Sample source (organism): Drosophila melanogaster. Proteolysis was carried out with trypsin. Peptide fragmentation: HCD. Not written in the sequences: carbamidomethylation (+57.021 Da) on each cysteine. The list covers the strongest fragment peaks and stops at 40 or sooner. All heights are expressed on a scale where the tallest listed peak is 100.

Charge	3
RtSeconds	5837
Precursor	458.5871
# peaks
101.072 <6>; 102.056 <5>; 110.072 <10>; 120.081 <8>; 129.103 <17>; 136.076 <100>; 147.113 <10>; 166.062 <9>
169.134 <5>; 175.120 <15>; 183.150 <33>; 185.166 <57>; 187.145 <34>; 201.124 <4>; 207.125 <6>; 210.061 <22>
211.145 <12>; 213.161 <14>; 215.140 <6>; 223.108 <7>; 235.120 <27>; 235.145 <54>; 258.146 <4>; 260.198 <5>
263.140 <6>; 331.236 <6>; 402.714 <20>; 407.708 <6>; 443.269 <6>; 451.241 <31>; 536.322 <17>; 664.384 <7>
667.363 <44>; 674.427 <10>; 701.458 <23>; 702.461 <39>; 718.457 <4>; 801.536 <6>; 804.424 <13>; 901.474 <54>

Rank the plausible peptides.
{"VYPLPHMYVVR": "99%"}

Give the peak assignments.
175.12 is y1+, 536.32 is y4+, 667.36 is y5+, 804.42 is y6+, 402.71 is y6++, 901.47 is y7+, 451.24 is y7++, 263.14 is b2+, 235.15 is a2+, 183.15 is int(PL-CO), 207.13 is int(PH-CO), 211.15 is int(PL), 235.12 is int(PH), 110.07 is H immonium, 136.08 is Y immonium

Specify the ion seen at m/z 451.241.
m/z 451.241 is y7++: the last 7 residues (PHMYVVR), charge 2+.

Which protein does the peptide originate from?
Succinate dehydrogenase [ubiquinone] iron-sulfur subunit, mitochondrial (SdhB, P21914), residues 134 to 144.